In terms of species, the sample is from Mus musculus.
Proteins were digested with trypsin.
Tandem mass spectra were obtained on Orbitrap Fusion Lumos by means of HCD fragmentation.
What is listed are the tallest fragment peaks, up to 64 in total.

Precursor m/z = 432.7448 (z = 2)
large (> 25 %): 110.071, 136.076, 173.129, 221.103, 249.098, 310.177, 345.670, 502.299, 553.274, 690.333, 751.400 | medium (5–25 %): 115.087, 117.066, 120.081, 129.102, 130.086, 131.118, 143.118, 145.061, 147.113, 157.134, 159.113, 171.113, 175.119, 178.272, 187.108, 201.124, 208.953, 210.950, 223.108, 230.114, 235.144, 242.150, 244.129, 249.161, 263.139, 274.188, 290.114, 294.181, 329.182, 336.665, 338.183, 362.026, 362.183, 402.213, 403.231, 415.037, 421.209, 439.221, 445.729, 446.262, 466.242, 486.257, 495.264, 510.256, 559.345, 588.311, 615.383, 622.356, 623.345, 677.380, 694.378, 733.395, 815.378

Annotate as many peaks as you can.
136.08: immonium Y, 751.40: y7, 310.18: y2, 171.11: b2, 147.11: y1, 129.10: y1-H2O, 510.26: y4, 242.15: b3, 694.38: y6, 623.35: y5, 143.12: a2, 130.09: y1-NH3, 421.21: y3-H2O, 733.40: y7-H2O, 439.22: y3

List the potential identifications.
1. LGAIAEYK, 0.99

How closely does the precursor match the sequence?
theoretical_mz=432.7449; error=-0.3 ppm.